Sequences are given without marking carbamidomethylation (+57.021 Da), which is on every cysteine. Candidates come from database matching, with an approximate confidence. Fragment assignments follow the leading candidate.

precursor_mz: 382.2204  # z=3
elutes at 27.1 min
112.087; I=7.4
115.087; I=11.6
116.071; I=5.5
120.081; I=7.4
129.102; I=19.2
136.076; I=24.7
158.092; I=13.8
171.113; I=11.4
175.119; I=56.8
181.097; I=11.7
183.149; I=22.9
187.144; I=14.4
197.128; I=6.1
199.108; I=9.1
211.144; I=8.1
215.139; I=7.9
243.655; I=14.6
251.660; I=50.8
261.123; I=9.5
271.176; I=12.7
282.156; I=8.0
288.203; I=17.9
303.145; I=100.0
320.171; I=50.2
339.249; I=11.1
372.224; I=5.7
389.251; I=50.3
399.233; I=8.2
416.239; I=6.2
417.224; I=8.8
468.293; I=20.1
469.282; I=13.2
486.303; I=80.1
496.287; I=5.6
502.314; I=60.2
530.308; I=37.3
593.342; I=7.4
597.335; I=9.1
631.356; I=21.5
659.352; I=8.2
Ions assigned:
- y1 +R, 175.119
- y2 +L, 288.203
- y3 +T, 389.251
- y4 +P, 486.303
- y4^2, 243.655
- b2 +YR, 320.171
- b3 +P, 417.224
- b4 +L, 530.308
- b5 +E, 659.352
- y1-17, 158.092
- y2-17, 271.176
- y3-17, 372.224
- y4-18, 468.293
- y4-17, 469.282
- y5-18, 597.335
- b2-17, 303.145
- a4, 502.314
- a5, 631.356
- internal PT-28, 171.113
- internal PT-18, 181.097
- internal PL-28, 183.149
- internal TL-28, 187.144
- internal TL-18, 197.128
- internal PT, 199.108
- internal PL, 211.144
- internal TL, 215.139
- internal RPLE, 496.287
- imm. R-17, 112.087
- imm. Y, 136.076
Assignment: YRPLEPTLR
Posterior probability: 99%
Modifications: none
Molecular formula: C52H85N15O14
Calculated mass: 1143.6400 Da
Mass error: -0.6 ppm
Observed mass: 1143.639 Da
Order taken from the database: Y1-R2

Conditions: Recorded for this sample: run type: standard. The data were collected using HCD fragmentation. The peptides are synthetic standards.